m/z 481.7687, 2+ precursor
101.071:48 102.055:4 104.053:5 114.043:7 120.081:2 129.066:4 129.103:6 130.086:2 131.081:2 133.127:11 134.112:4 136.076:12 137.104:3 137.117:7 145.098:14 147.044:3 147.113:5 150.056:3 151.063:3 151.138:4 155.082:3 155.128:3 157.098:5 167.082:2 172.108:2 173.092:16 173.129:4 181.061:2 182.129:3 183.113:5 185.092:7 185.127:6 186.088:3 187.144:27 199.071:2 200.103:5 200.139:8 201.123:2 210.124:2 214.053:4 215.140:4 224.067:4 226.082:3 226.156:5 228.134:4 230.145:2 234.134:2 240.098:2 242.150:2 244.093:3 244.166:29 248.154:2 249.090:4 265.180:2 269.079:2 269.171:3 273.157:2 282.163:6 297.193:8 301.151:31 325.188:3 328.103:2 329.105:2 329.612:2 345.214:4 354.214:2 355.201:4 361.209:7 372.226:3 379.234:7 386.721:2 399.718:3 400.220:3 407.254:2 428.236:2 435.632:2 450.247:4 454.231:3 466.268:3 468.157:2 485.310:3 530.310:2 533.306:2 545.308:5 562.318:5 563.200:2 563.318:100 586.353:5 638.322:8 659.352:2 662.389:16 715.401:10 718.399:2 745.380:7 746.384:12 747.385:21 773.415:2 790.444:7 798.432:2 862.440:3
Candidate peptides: {"TAQVPSPPR(+10)": "almost certain, 99%"}
Modified residues: a heavy SILAC label on R9; Elemental formula: C35[13C]6H69N9[15N]4O13; Precursor error: +0.8 ppm; Share of listed intensity explained: 42%; Bond coverage: 6 of 8; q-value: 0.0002; Source protein: Apoptotic chromatin condensation inducer in the nucleus (ACIN1, Q9UKV3); Protein positions: 999-1007; Precursor neutral mass: 961.523 Da; Residues whose order the peaks leave open: T1-A2
Marked peaks: y1+ 185.127, y3+ 379.234, y4+ 466.268, y5+ 563.318, y5++ 282.163, y6+ 662.389, y7+ 790.444, b2+ 173.092, b3+ 301.151, b4+ 400.220, y5-H2O+ 545.308, y7-NH3+ 773.415, y7-H2O++ 386.721, b2-H2O+ 155.082, a2+ 145.098, a3+ 273.157, a4+ 372.226, internal-QVP 325.188, imm(Q) 101.071

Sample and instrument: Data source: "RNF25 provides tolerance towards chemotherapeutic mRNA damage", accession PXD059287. Sample organism: Homo sapiens. Conditions of this sample: strain: HAP1; material: cells; dose: 5 µM; time: 4 hours; extract: diGly (ubiquitin remnant) peptide enrichment. The digest was prepared with trypsin. MS instrument: Q Exactive Plus | fragmentation: HCD.